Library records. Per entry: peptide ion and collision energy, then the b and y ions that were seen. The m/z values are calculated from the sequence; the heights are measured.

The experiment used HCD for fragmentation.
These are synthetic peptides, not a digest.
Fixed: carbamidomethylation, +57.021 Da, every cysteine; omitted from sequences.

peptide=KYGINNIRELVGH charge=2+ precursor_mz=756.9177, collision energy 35
-----
mz:156.077 ab:1000 (y1);
mz:213.098 ab:810 (y2);
mz:292.166 ab:90 (b2);
mz:312.167 ab:150 (y3);
mz:349.187 ab:60 (b3);
mz:425.251 ab:40 (y4);
mz:462.271 ab:40 (b4);
mz:526.286 ab:20 (y9(2+));
mz:544.796 ab:60 (b9(2+));
mz:554.293 ab:30 (y5);
mz:576.314 ab:10 (b5);
mz:582.828 ab:20 (y10(2+));
mz:601.338 ab:60 (b10(2+));
mz:611.339 ab:110 (y11(2+));
mz:650.872 ab:50 (b11(2+));
mz:679.383 ab:40 (b12(2+));
mz:690.357 ab:20 (b6);
mz:692.870 ab:100 (y12(2+));
mz:710.394 ab:120 (y6);
mz:803.441 ab:20 (b7);
mz:823.478 ab:80 (y7);
mz:937.521 ab:110 (y8);
mz:959.542 ab:30 (b8);
mz:1051.564 ab:330 (y9);
mz:1088.585 ab:60 (b9);
mz:1164.648 ab:70 (y10);
mz:1201.669 ab:80 (b10);
mz:1221.670 ab:420 (y11);
mz:1300.737 ab:80 (b11);
mz:1357.759 ab:100 (b12);
mz:1384.733 ab:150 (y12)
-----

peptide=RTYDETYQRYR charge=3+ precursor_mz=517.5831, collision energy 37
-----
mz:175.119 ab:330 (y1);
mz:247.645 ab:10 (y3(2+));
mz:258.156 ab:50 (b2);
mz:311.675 ab:30 (y4(2+));
mz:338.182 ab:200 (y2);
mz:383.672 ab:20 (b6(2+));
mz:393.206 ab:80 (y5(2+));
mz:421.219 ab:140 (b3);
mz:443.730 ab:390 (y6(2+));
mz:494.283 ab:20 (y3);
mz:508.251 ab:710 (y7(2+));
mz:536.246 ab:1000 (b4);
mz:565.765 ab:70 (y8(2+));
mz:607.283 ab:120 (b9(2+));
mz:622.342 ab:40 (y4);
mz:647.297 ab:250 (y9(2+));
mz:665.289 ab:520 (b5);
mz:688.815 ab:80 (b10(2+));
mz:697.820 ab:450 (y10(2+));
mz:766.337 ab:250 (b6);
mz:785.405 ab:30 (y5);
mz:886.453 ab:10 (y6);
mz:929.400 ab:40 (b7);
mz:1057.458 ab:30 (b8)
-----

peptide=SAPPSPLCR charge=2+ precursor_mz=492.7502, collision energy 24
-----
mz:159.076 ab:10 (b2);
mz:365.189 ab:20 (y6(2+));
mz:413.716 ab:1000 (y7(2+));
mz:729.371 ab:70 (y6);
mz:826.424 ab:30 (y7)
-----

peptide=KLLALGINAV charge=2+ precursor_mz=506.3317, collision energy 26
-----
mz:118.086 ab:440 (y1);
mz:189.123 ab:480 (y2);
mz:242.186 ab:80 (b2);
mz:298.710 ab:10 (b6(2+));
mz:303.166 ab:240 (y3);
mz:355.270 ab:240 (b3);
mz:412.274 ab:300 (b8(2+));
mz:416.250 ab:20 (y4);
mz:426.307 ab:270 (b4);
mz:447.792 ab:530 (b9(2+));
mz:473.272 ab:90 (y5);
mz:539.392 ab:660 (b5);
mz:586.356 ab:90 (y6);
mz:596.413 ab:470 (b6);
mz:657.393 ab:60 (y7);
mz:709.497 ab:690 (b7);
mz:770.477 ab:10 (y8);
mz:823.540 ab:1000 (b8);
mz:894.577 ab:650 (b9)
-----